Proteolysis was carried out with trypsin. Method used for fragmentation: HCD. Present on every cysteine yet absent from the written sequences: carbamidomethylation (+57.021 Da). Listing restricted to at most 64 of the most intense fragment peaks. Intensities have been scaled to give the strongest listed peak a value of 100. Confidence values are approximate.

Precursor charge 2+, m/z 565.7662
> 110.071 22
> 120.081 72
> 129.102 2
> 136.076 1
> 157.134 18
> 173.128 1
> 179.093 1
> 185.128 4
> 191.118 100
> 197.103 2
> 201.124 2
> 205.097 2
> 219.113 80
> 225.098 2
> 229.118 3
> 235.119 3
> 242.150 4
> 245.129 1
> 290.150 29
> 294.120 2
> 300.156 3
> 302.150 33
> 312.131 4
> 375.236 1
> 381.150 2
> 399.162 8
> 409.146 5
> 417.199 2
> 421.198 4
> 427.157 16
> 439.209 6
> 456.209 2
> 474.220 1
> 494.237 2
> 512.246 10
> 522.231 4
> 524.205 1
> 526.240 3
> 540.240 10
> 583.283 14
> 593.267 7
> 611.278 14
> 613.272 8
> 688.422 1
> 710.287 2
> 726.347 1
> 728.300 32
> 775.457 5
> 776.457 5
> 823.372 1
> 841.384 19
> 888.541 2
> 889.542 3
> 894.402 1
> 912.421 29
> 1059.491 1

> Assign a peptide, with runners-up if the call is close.
AFAIDSSHPW
Confidence: 99%

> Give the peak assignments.
immonium H (110.07); immonium F (120.08); AI-CO internal (157.13); AI internal (185.13); a2+ (191.12); SH-CO internal (197.10); ID-CO internal (201.12); y1+ (205.10); b2+ (219.11); SH internal (225.10); ID internal (229.12); HP internal (235.12); b3+ (290.15); SSH-H2O internal (294.12); AID internal (300.16); y2+ (302.15); SSH internal (312.13); y7++ (421.20); DSSH internal (427.16); y3+ (439.21); y4+ (526.24); y5+ (613.27); y6-H2O+ (710.29); y6+ (728.30); y7-H2O+ (823.37); y7+ (841.38); y8-H2O+ (894.40); y8+ (912.42); y9+ (1059.49)

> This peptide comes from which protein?
N-alpha-acetyltransferase 15, NatA auxiliary subunit (NAA15, Q9BXJ9), residues 698 to 707.